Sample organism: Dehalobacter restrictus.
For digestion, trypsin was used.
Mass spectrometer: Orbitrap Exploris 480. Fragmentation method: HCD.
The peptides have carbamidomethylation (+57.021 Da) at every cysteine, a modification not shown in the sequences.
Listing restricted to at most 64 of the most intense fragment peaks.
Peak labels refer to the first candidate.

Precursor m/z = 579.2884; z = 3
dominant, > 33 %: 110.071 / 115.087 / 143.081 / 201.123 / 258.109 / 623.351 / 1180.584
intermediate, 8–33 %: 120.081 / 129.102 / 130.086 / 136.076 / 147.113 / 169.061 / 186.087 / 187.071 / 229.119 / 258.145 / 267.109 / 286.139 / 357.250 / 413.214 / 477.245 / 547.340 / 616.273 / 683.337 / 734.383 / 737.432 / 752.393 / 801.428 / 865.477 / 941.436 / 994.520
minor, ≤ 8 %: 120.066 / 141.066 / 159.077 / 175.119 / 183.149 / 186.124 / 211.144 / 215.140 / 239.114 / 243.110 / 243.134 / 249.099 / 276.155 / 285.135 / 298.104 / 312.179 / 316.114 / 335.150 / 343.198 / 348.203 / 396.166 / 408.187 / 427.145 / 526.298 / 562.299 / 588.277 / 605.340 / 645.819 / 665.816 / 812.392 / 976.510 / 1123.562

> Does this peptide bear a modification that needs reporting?
No modification to report.

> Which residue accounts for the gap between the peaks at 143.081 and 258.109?
It works out to 115.028, which fits aspartate (D) (residue mass 115.027).

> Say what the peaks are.
623.351: y5 | 115.087: a2 | 258.109: b3 | 143.081: b2 | 1180.584: y10 | 201.123: int DL-CO | 110.071: imm. H | 267.109: int HE | 413.214: y3 | 865.477: y7 | 147.113: y1 | 752.393: y6 | 186.087: int GQ | 994.520: y8 | 734.383: y6-H2O | 129.102: y1-H2O | 229.119: int DL | 187.071: int AD | 477.245: int EPLH | 130.086: y1-NH3 | 683.337: y12++ | 258.145: y2-H2O | 286.139: int DLG | 276.155: y2 | 1123.562: y9 | 239.114: int HE-CO | 312.179: y5++ | 645.819: y11-H2O++ | 348.203: int PLH | 605.340: y5-H2O | 183.149: int PL-CO | 976.510: y8-H2O | 249.099: int HE-H2O | 316.114: int GEE | 526.298: y4 | 159.077: int AD-CO | 243.110: int GQG | 211.144: int PL | 298.104: int GEE-H2O | 243.134: int EL | 215.140: int EL-CO

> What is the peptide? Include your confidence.
- AADLGQGEELEPLHEK [99%]

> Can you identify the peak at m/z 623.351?
The annotation at m/z 623.351 is y5, which stands for the last 5 residues (PLHEK), charge 1+.

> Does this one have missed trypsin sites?
No.